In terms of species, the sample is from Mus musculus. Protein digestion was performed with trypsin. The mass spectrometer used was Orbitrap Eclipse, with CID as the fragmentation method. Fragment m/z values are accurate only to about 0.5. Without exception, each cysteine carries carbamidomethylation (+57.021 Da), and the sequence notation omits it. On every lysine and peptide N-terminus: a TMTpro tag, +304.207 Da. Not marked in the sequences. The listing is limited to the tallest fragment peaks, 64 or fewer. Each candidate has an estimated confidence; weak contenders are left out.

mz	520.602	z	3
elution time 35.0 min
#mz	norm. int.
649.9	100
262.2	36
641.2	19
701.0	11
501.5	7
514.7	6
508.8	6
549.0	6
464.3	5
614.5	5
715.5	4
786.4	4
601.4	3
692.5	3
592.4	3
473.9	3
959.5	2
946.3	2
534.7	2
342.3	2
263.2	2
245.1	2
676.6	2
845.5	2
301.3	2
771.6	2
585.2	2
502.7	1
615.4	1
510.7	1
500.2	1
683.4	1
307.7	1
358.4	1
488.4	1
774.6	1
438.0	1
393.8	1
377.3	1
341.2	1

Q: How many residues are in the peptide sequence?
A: It has 11 residues.

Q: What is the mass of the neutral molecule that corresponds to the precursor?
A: 1558.784 Da, calculated as (m/z − 1.00728) × 3.

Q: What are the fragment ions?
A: 262.2 y2 +SR; 464.3 y4 +SD; 601.4 y5 +H; 715.5 y6 +N; 786.4 y7 +A; 946.3 y8 +C; 473.9 y8 2+; 501.5 b2 +PV; 614.5 b3 +L; 959.5 b6 +CAN; 549.0 b7 2+ +H; 592.4 b8 2+ +S; 649.9 b9 2+ +D; 641.2 b9-H2O 2+ or b9-NH3 2+; 514.7 precursor-H2O 3+; 502.7 b2 13C; 615.4 b3 13C

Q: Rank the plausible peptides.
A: PVLCANHSDSR
Match probability: 99%